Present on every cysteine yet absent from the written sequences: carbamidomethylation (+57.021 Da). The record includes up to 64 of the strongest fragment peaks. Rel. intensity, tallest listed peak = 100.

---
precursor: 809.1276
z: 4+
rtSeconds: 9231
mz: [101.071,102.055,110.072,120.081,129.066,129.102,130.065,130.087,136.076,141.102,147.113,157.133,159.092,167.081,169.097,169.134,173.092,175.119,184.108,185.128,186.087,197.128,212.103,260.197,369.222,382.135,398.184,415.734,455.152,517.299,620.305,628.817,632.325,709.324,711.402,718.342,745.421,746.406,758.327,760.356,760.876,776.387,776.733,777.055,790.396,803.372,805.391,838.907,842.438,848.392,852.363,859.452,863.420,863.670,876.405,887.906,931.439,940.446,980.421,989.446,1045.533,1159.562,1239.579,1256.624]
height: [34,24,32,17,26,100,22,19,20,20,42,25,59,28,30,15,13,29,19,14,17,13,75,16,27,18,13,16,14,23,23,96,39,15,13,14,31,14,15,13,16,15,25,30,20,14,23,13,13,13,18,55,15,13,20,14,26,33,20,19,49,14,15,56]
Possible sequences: {"EDHTKDASKAS[Phospho]PSVSTAGQPNWNLDEQLK": 0.55, "EDHTKDAS[Phospho]KASPSVSTAGQPNWNLDEQLK": 0.15, "EDHT[Phospho]KDASKASPSVSTAGQPNWNLDEQLK": 0.15, "EDHTKDASKASPS[Phospho]VSTAGQPNWNLDEQLK": 0.05}
The site of the modification is ambiguous.
Source protein: AT-rich interactive domain-containing protein 3B (ARID3B, Q8IVW6); Species: Homo sapiens
Ions assigned, taking the likeliest candidate: 147.113 (y1+), 260.197 (y2+), 517.299 (y4+), 632.325 (y5+), 859.452 (y7+), 1045.533 (y8+), 1159.562 (y9+), 1256.624 (y10+), 628.817 (y10++), 382.135 (b3+), 129.102 (y1-H2O+), 130.087 (y1-NH3+), 620.305 (y10-NH3++), 718.342 (b14-H3PO4++), 758.327 (b14-H2O++), 852.363 (b16-H2O++), 876.405 (b18-H3PO4++), 940.446 (b19-H3PO4++), 980.421 (b19-H2O++), 102.055 (a1+), 129.066 (internal AG), 173.092 (internal TA), 184.108 (internal PN-CO), 186.087 (internal GQ), 212.103 (internal PN), 398.184 (internal PNW), 101.071 (imm. Q), 110.072 (imm. H), 159.092 (imm. W)

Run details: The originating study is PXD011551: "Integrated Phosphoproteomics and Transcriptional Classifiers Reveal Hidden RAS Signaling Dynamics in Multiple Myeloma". Origin (species): Homo sapiens. Phosphoproteomics of human multiple myeloma cell lines to study RAS-related signaling. Here two lines, MM.1S and AMO-1, are profiled in three biological replicates each, label-free. Conditions of this sample: health: multiple myeloma; strain: MM.1S; extract: phosphopeptide enrichment (Fe3+-IMAC). The protein sample was treated with trypsin for digestion. Spectra were recorded on Q Exactive Plus using HCD fragmentation.